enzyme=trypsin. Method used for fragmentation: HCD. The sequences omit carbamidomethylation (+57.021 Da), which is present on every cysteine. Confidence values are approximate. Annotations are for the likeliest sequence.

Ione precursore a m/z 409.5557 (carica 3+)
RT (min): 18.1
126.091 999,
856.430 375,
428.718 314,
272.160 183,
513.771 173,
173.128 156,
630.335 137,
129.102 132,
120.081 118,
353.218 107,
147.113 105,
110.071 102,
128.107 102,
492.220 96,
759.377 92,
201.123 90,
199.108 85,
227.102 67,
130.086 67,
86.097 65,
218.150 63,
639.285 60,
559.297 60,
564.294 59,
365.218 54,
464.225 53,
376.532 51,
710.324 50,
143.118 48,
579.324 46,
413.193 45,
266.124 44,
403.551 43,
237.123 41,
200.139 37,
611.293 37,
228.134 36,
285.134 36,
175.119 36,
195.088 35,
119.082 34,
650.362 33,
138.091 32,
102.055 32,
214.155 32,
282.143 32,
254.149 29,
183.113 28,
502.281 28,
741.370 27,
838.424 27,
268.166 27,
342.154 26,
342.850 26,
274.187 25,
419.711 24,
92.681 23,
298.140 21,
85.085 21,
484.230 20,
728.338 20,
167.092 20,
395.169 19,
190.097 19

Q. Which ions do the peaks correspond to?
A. 102.055 Imm-E | 110.071 Imm-H | 120.081 Imm-F | 126.091 Imm-K(ac)-NH3 | 129.102 y1-H2O | 130.086 y1-NH3 | 143.118 Imm-K(ac) | 147.113 y1 | 167.092 int. GH-CO | 173.128 a2 | 183.113 y3^2+ | 195.088 int. GH | 199.108 int. PE-CO | 200.139 y2-H2O | 201.123 b2 | 218.150 y2 | 227.102 int. PE | 254.149 int. TK[Acetyl]-H2O | 266.124 int. AGH | 268.166 int. K[Acetyl]P | 272.160 int. TK[Acetyl] | 285.134 int. HF | 298.140 int. PEA | 342.154 int. GHF | 342.850 y9^3+ | 353.218 b3-H2O | 365.218 y3 | 376.532 y10^3+ | 395.169 int. EAGH | 403.551 p-H2O^3+ | 413.193 int. AGHF | 419.711 y8-H2O^2+ | 428.718 y8^2+ | 492.220 int. PEAGH | 502.281 y4 | 513.771 y9^2+ | 559.297 y5 | 564.294 y10^2+ | 630.335 y6 | 639.285 int. PEAGHF | 741.370 y7-H2O | 759.377 y7 | 838.424 y8-H2O | 856.430 y8

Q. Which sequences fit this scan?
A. VTK[Acetyl]PEAGHFAK
Estimated confidence: 90%